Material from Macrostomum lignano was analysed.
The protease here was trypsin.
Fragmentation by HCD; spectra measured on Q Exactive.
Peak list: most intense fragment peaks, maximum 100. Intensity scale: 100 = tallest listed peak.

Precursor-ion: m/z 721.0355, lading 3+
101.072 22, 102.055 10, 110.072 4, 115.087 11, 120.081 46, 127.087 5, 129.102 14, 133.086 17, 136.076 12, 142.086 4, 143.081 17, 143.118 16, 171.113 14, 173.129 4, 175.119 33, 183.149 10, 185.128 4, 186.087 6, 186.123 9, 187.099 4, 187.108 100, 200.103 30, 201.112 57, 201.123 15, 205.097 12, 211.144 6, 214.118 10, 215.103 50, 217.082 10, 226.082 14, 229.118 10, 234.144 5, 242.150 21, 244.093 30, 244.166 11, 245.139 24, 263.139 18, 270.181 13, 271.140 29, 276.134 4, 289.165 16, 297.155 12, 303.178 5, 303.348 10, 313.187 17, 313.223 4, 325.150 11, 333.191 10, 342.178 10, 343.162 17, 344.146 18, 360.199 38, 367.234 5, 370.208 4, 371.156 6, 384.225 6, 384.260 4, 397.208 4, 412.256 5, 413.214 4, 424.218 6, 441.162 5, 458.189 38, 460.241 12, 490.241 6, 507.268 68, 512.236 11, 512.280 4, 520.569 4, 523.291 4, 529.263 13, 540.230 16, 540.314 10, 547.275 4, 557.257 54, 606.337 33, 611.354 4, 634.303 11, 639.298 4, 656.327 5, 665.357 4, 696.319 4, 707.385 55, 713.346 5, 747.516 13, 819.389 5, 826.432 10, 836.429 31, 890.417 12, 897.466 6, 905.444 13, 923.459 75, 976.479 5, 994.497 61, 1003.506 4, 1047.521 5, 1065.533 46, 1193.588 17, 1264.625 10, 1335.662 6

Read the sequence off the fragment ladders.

From precursor m/z 721.0355 and charge 3+, the neutral mass comes to 2160.085 Da.

y-ion series, C-terminus onward, starting at 19.018 (water plus a proton):
y1 175.119: +156.101 = R
y2 303.178: +128.059 = Q
y3 360.199: +57.021 = G
y4 507.268: +147.069 = F
y5 606.337: +99.069 = V
y6 707.385: +101.048 = T
y7 836.429: +129.044 = E
y8 923.459: +87.030 = S
y9 994.497: +71.038 = A
y10 1065.533: +71.036 = A
y11 1193.588: +128.055 = Q
y12 1264.625: +71.037 = A
y13 1335.662: +71.037 = A
From the final y ion to the whole peptide (MH+): 825.43 = an unread stretch

b ions: N-terminus first, starting mass one proton (1.007):
b2 215.103: +214.096 = a mass that would fit D + V
b3 344.146: +129.043 = E
b4 458.189: +114.043 = N
b5 557.257: +99.068 = V
b6 656.327: +99.070 = V
b7 713.346: +57.019 = G
b8 826.432: +113.086 = L/I
b9 897.466: +71.034 = A

So far the sequence reads <214.096>ENVVGLAAQAASETVFGQR, with masses in place of the unread parts. L = Leu or Ile.

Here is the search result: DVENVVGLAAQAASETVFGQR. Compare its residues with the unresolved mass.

The gap of 214.096 is DV, calculated 214.095.
Peptide mass: 2160.081 Da (calculated).

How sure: 0.99
Peaks accounted for: a2+ at 187.11, y8+ at 923.46, y4+ at 507.27, y9+ at 994.50, y6+ at 707.39, b5+ at 557.26, b2+ at 215.10, Imm-F at 120.08, y10+ at 1065.53, y3+ at 360.20, b4+ at 458.19, y1+ at 175.12, y5+ at 606.34, y7+ at 836.43, EN internal at 244.09, AQ internal at 200.10, AAQ internal at 271.14, Imm-Q at 101.07, GLA internal at 242.15, b3+ at 344.15, NVV internal at 313.19, y11+ at 1193.59, VEN internal at 343.16, AA internal at 143.08, b5-NH3+ at 540.23, GL-CO internal at 143.12, TV internal at 201.12, GL internal at 171.11, EN-H2O internal at 226.08, y8-H2O+ at 905.44, VGL internal at 270.18, a5+ at 529.26, FG internal at 205.10, VEN-H2O internal at 325.15, AA-CO internal at 115.09, y12+ at 1264.63, b8+ at 826.43, SE internal at 217.08, NV internal at 214.12, Imm-E at 102.06, AAQA internal at 342.18, VE internal at 229.12, NV-CO internal at 186.12, y13+ at 1335.66, y4-NH3+ at 490.24, LAAQ internal at 384.23, GQ internal at 186.09, b9+ at 897.47, y9-H2O+ at 976.48, y2+ at 303.18, b4-NH3+ at 441.16, b6+ at 656.33, b7+ at 713.35, y10-H2O+ at 1047.52, b7-NH3+ at 696.32, b6-NH3+ at 639.30, LA internal at 185.13, TV-CO internal at 173.13, NVVG internal at 370.21